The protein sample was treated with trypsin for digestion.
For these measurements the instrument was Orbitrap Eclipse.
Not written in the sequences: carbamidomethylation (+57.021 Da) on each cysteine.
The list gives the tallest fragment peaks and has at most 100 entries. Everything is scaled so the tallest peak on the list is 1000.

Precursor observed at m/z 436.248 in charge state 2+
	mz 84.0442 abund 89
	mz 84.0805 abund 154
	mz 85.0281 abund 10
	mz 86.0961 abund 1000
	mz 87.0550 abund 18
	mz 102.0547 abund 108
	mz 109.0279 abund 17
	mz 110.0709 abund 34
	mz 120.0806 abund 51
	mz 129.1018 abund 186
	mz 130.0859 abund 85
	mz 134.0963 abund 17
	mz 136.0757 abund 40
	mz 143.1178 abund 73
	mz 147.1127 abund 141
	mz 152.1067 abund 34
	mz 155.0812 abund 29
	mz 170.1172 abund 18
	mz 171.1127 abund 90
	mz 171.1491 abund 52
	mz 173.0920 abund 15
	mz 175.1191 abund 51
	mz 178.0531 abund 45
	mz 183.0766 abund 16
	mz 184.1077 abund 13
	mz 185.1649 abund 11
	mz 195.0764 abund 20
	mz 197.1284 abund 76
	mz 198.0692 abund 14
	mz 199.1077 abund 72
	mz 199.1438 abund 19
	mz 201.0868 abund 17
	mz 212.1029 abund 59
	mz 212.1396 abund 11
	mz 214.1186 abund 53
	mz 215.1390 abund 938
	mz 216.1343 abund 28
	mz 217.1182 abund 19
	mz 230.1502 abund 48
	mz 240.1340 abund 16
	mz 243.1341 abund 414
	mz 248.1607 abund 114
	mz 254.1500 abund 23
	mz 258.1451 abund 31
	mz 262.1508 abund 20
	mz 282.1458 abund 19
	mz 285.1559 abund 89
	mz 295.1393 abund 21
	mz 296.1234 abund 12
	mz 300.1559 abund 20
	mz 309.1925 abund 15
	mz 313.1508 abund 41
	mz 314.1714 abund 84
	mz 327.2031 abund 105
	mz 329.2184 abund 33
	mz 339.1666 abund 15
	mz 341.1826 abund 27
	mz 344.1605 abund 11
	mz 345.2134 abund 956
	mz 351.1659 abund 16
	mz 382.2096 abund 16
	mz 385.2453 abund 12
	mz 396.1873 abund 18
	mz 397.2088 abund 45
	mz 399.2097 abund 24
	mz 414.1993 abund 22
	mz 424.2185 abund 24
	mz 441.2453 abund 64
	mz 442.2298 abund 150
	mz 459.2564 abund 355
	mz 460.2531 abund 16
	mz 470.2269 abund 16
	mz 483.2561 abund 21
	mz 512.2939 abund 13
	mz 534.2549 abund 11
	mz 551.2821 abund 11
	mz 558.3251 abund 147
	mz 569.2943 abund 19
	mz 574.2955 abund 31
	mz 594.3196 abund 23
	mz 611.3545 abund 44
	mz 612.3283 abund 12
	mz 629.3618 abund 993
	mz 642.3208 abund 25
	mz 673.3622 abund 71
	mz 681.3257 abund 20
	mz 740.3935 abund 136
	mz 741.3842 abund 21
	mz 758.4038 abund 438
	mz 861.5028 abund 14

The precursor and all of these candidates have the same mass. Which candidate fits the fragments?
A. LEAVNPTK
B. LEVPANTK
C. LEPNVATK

A, peptide LEAVNPTK. How many b and y ions does each candidate match? 9 for A, 5 for B and 5 for C.

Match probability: 99%
Assignments: imm. E-H2O 84.0442; imm. K-NH3 84.0805; imm. L/I 86.0961; imm. N 87.0550; imm. E 102.0547; y1-H2O 129.1018; y1-NH3 130.0859; int(AV-CO) 143.1178; y1 147.1127; int(AV) 171.1127; int(EA-CO) 173.0920; int(EA-H2O) 183.0766; int(NP-CO) 184.1077; int(PT) 199.1077; int(EA) 201.0868; int(NP) 212.1029; int(VN) 214.1186; a2 215.1390; y2-H2O 230.1502; b2 243.1341; y2 248.1607; int(EAV-H2O) 282.1458; int(AVN) 285.1559; int(NPT-H2O) 295.1393; int(EAV) 300.1559; int(NPT) 313.1508; b3 314.1714; y3-H2O 327.2031; y3 345.2134; int(AVNP) 382.2096; int(EAVN) 414.1993; y4-H2O 441.2453; y4-NH3 442.2298; y4 459.2564; y5 558.3251; y6-H2O 611.3545; y6 629.3618; y7-H2O 740.3935; y7-NH3 741.3842; y7 758.4038